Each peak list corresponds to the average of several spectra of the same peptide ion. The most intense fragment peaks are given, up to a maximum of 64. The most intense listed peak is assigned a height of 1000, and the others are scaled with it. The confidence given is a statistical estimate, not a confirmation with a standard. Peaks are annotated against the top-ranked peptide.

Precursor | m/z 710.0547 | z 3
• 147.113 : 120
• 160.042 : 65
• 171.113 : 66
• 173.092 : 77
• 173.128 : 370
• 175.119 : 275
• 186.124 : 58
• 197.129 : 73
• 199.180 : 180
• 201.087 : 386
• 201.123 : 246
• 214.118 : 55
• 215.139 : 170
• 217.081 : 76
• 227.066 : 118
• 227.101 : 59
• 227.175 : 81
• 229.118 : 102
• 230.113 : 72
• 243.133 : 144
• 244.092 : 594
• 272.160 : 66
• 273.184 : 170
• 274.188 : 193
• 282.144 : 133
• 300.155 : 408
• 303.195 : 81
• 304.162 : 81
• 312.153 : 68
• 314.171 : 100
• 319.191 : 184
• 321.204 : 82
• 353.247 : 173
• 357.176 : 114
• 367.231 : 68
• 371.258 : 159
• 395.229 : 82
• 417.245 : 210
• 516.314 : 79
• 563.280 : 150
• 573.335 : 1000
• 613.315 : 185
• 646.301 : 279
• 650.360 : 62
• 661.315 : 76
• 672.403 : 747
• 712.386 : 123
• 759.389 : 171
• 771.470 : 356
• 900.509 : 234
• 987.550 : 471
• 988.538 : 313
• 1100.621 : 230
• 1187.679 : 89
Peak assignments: 171.113 -> int(AV); 173.092 -> a2; 173.128 -> int(LS-28); 175.119 -> y1; 201.087 -> b2; 201.123 -> int(LS); 215.139 -> int(IE-28); 217.081 -> int(SE); 229.118 -> int(EV); 230.113 -> int(TQ); 243.133 -> int(IE); 272.160 -> a3; 282.144 -> b3-18; 300.155 -> b3; 304.162 -> y2; 314.171 -> int(IAE); 395.229 -> b4-18; 417.245 -> y3; 516.314 -> y4; 573.335 -> y5; 613.315 -> b6; 672.403 -> y6; 712.386 -> b7; 771.470 -> y7; 900.509 -> y8; 987.550 -> y9; 988.538 -> y9+i; 1100.621 -> y10
Putative peptide: EAVIAEVSTQLSEVVGVIER, probability 99%
Modified residues: none
Chemical formula: C92H158N24O33
Share of listed intensity explained: 66%
Backbone bonds with an ion: 14 of 19
Order taken from the database: E1-A2, I4-E6, S8-Q10

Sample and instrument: Species of origin: Escherichia coli. Fragmentation by HCD.